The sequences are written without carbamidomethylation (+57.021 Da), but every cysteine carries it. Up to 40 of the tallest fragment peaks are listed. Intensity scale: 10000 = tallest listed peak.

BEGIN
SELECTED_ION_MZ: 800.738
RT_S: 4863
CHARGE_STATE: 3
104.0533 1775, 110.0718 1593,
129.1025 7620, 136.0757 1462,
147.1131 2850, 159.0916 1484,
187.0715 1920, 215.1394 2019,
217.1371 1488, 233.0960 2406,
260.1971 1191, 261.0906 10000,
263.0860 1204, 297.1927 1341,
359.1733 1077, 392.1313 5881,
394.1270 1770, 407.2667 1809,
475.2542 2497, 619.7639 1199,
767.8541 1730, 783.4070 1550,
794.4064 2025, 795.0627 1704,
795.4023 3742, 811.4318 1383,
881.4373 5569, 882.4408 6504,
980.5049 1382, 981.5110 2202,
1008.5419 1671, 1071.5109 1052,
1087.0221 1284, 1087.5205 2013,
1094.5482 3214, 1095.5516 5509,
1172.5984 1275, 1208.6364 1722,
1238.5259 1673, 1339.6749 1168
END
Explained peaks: 147.1131: y_1 +K, 260.1971: y_2 +I, 407.2667: y_3 +F, 1087.0221: y_18^2, 1087.5205: b_9, 129.1025: y_1-H2O, 795.0627: parent-NH3^3, 110.0718: imm. H, 159.0916: imm. W, 795.4023: parent-NH3^3 iso1
Best match: KVNESTQNWHQLENIGN[Deamidated]FIK - 50% or KVNESTQNWHQLEN[Deamidated]IGNFIK - 30% or KVNESTQNWHQ[Deamidated]LENIGNFIK - 5%
The doubt is over which residue is modified.
Protein: Calponin-1 (Cnn1, Q08091)
Taxon: Mus musculus
Observed mass: 2399.192 Da

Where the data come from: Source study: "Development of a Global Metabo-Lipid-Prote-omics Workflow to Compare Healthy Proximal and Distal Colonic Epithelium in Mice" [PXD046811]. Species of origin: Mus musculus. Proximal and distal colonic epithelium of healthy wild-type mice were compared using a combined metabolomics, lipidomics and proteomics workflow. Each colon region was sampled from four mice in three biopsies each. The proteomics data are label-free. Proteolysis was carried out with trypsin. Fragmentation was carried out by HCD, with Q Exactive HF-X as the instrument.